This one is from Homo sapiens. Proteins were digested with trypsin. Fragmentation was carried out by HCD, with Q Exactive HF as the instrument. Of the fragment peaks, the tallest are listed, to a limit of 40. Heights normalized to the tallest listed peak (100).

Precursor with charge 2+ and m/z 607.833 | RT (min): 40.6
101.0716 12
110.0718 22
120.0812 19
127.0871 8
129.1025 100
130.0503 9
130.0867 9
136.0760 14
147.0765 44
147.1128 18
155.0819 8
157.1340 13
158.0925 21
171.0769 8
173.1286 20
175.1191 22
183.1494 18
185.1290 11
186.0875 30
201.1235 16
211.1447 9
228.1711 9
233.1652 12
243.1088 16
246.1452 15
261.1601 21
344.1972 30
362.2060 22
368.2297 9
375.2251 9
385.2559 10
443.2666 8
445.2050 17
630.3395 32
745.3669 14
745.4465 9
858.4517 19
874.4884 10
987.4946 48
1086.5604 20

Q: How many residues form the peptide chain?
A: Residue count: 10.

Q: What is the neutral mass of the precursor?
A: The neutral mass is 1213.651 Da, from (m/z − 1.00728) × 2.

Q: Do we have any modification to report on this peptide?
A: Modifications to report: none.

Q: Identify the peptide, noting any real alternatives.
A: KVELDNMPLR
Estimated confidence: 99%

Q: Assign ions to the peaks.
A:
  158.0925 y1-NH3
  175.1191 y1
  211.1447 b2-NH3
  228.1711 b2
  368.2297 y3-NH3
  385.2559 y3
  630.3395 y5
  745.3669 y6
  858.4517 y7
  987.4946 y8
  1086.5604 y9